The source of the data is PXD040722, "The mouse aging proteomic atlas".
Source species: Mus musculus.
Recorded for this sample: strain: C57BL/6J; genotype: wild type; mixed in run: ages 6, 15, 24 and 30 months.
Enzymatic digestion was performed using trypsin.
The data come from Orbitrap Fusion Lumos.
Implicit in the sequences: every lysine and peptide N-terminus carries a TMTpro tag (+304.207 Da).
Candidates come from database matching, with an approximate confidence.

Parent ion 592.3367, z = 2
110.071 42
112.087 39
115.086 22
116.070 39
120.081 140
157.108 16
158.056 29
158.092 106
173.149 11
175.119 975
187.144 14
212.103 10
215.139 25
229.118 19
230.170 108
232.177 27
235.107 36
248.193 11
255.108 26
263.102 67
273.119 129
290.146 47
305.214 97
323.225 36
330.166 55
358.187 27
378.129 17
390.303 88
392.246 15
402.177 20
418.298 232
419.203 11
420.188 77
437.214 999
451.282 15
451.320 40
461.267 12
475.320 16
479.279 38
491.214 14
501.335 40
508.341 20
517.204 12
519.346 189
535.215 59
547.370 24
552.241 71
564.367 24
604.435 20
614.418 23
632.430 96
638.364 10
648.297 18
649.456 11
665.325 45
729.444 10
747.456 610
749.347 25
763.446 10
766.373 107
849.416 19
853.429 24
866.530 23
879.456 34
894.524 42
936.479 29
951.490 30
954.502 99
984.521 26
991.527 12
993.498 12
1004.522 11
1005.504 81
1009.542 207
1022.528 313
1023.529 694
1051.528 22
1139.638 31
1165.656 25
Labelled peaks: 175.119 y1+ | 290.146 y2+ | 437.214 y3+ | 552.241 y4+ | 665.325 y5+ | 766.373 y6+ | 418.298 b1+ | 519.346 b2+ | 632.430 b3+ | 747.456 b4+ | 894.524 b5+ | 157.108 y1-H2O+ | 158.092 y1-NH3+ | 273.119 y2-NH3+ | 419.203 y3-H2O+ | 420.188 y3-NH3+ | 535.215 y4-NH3+ | 648.297 y5-NH3+ | 749.347 y6-NH3+ | 501.335 b2-H2O+ | 614.418 b3-H2O+ | 729.444 b4-H2O+ | 390.303 a1+ | 604.435 a3+ | 866.530 a5+ | 187.144 int(TL-CO) | 215.139 int(TL) | 229.118 int(LD) | 235.107 int(DF-CO) | 263.102 int(DF) | 330.166 int(TLD) | 378.129 int(DFD) | 491.214 int(LDFD) | 112.087 R-NH3 immonium | 120.081 F immonium | 305.214 intact tag
Proposed sequence: LTLDFDR (0.99)
PTMs: only the fixed ones; Chemical formula: C47[13C]7H87N11[15N]2O16; Calculated monoisotopic mass: 1182.6569 Da; Precursor error: +1.6 ppm; Share of listed intensity explained: 66%; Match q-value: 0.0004; Organism: Mus musculus; Order taken from the database: none